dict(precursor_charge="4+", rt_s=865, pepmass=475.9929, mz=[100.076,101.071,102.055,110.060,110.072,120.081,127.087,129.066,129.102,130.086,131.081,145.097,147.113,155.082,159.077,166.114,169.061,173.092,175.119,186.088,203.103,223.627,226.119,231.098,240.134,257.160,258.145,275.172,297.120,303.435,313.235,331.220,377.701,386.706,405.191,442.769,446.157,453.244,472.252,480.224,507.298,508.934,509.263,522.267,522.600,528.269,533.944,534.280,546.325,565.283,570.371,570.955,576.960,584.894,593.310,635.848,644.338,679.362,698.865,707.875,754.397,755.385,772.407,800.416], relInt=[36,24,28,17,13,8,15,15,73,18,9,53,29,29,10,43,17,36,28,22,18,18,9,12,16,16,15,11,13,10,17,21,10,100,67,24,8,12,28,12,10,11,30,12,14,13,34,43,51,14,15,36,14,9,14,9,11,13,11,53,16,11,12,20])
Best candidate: ATEGQGSEQKIPGATN(deam)RR, very strong
Elemental formula: C76H129N27O30; Monoisotopic mass: 1899.9399 Da; Mass error: +1.4 ppm; Intensity explained: 54%; Protein match: Antithrombin-III (SERPINC1, P41361); Precursor neutral mass: 1899.942 Da
Fragment matches: {"immonium Q": 101.071, "immonium E": 102.055, "int GA": 129.066, "a2": 145.097, "b2-18": 155.082, "y2^2+": 166.114, "b2": 173.092, "y1": 175.119, "int GQ": 186.088, "int TE-28": 203.103, "y3^2+": 223.627, "int PGA": 226.119, "int TE": 231.098, "int QK": 257.160, "y2": 331.220, "y7-18^2+": 377.701, "y7^2+": 386.706, "y12^3+": 453.244, "y13^3+": 472.252, "y9^2+": 507.298, "y15^3+": 533.944, "y15^3+ 13C": 534.280, "b11^2+": 565.283, "y16^3+": 576.960, "y11^2+": 635.848, "y12^2+": 679.362, "y13-18^2+": 698.865, "y13^2+": 707.875, "y7-18": 754.397, "y7-17": 755.385, "y7": 772.407, "y15^2+": 800.416}

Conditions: Species listed for the study: Homo sapiens and Mycobacterium tuberculosis H37Rv. Sample conditions: material: exhaled breath condensate; extract: total protein, trypsin digest. Digestion: trypsin. MS/MS acquired on Q Exactive HF-X.